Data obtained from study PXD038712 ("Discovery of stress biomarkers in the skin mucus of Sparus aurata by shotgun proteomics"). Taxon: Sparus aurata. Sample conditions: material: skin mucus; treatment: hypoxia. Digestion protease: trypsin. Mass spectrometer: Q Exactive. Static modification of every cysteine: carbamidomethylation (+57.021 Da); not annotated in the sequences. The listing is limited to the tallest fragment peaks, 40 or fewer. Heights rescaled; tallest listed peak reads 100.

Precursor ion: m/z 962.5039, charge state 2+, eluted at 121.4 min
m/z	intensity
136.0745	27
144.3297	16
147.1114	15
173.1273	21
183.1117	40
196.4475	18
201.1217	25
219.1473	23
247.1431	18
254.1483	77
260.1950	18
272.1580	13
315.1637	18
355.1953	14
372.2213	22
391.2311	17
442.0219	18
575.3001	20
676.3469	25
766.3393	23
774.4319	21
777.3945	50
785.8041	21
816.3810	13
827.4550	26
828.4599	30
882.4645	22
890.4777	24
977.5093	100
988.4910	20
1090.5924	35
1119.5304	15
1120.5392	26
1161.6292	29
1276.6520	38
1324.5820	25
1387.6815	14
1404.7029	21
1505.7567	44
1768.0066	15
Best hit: VTAFTQDAISLTTGEELK
Confidence: 99%
PTMs: none
Formula: C84H138N20O31
Calculated mass: 1922.9837 Da
Cleavages seen: 14 of 17
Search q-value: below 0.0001
Annotated peaks:
147.1114,y1
260.1950,y2
575.3001,y5
676.3469,y6
777.3945,y7
890.4777,y8
977.5093,y9
1090.5924,y10
1161.6292,y11
1276.6520,y12
1404.7029,y13
1505.7567,y14
201.1217,b2
272.1580,b3
1387.6815,y13-NH3
183.1117,b2-H2O
254.1483,b3-H2O
816.3810,b8-H2O
173.1273,a2